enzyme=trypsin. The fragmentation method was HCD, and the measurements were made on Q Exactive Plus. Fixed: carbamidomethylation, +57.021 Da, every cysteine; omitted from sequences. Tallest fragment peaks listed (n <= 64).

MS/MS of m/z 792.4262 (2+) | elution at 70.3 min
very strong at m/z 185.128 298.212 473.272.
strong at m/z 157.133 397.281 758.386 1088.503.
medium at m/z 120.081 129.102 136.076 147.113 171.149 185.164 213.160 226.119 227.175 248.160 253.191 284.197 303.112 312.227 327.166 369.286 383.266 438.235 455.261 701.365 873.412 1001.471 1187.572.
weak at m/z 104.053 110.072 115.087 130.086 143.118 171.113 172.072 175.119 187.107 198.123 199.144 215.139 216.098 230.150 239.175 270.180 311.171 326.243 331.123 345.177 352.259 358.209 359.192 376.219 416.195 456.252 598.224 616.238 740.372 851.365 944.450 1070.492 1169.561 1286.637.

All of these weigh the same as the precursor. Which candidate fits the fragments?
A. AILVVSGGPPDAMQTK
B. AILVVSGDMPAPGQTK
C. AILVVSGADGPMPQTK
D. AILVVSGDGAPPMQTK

AILVVSGADGPMPQTK (C). Matched b and y ions: 11 for A, 11 for B, 15 for C and 12 for D.

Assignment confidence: 0.99
Peak assignments:
147.113 y(1)
248.160 y(2)
376.219 y(3)
473.272 y(4)
701.365 y(6)
758.386 y(7)
873.412 y(8)
944.450 y(9)
1001.471 y(10)
1088.503 y(11)
1187.572 y(12)
1286.637 y(13)
185.128 b(2)
298.212 b(3)
397.281 b(4)
129.102 y(1)-H2O
130.086 y(1)-NH3
230.150 y(2)-H2O
358.209 y(3)-H2O
359.192 y(3)-NH3
455.261 y(4)-H2O
740.372 y(7)-H2O
1070.492 y(11)-H2O
1169.561 y(12)-H2O
157.133 a(2)
369.286 a(4)
171.149 int(VV-CO)
185.164 int(LV-CO)
187.107 int(VS)
198.123 int(PQ-CO)
199.144 int(VV)
213.160 int(LV)
216.098 int(SGA)
226.119 int(PQ)
227.175 int(IL)
312.227 int(LVV)
326.243 int(ILV)
327.166 int(PQT)
331.123 int(SGAD)
104.053 immonium M